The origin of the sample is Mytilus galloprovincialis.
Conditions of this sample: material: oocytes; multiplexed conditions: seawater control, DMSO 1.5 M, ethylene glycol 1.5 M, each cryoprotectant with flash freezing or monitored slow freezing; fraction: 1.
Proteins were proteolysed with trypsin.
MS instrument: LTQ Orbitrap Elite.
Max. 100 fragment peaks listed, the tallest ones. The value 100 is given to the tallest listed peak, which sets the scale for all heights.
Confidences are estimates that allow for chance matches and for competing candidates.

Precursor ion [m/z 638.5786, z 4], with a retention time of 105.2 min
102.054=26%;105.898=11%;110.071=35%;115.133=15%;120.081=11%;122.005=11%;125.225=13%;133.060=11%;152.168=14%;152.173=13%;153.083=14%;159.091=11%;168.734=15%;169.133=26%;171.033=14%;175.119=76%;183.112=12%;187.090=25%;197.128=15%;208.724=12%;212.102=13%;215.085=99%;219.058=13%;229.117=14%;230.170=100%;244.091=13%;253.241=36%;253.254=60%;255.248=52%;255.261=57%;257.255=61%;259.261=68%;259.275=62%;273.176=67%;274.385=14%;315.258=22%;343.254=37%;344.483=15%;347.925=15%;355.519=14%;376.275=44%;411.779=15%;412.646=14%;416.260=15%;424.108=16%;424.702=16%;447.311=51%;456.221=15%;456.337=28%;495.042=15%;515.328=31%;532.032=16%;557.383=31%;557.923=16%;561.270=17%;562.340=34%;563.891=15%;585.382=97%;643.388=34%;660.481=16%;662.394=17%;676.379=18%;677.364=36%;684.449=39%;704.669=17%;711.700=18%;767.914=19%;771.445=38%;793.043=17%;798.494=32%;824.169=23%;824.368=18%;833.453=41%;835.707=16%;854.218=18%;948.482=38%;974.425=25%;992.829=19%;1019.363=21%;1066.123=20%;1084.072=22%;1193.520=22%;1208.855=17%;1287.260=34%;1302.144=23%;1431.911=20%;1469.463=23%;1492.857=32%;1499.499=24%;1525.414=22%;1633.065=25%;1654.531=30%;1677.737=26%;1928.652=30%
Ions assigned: 102.054 imm E; 110.071 imm H; 175.119 y1; 230.170 cleaved tag; 315.258 a1; 343.254 b1; 416.260 y3; 456.337 b2; 515.328 y4; 557.383 a3; 585.382 b3; 643.388 y5; 684.449 b4; 771.445 y6; 798.494 b5
Hits:
1) [TMT6plex]-IIEVNGENVEDDSHQQVIQR: almost certain
Formula: C104[13C]4H176N31[15N]O39; Theoretical neutral mass: 2550.2877 Da; Explained intensity: 25%; Backbone bonds with an ion: 10 of 19; Species: Mytilus galloprovincialis; Residues whose order the peaks leave open: G6-H14, I18-Q19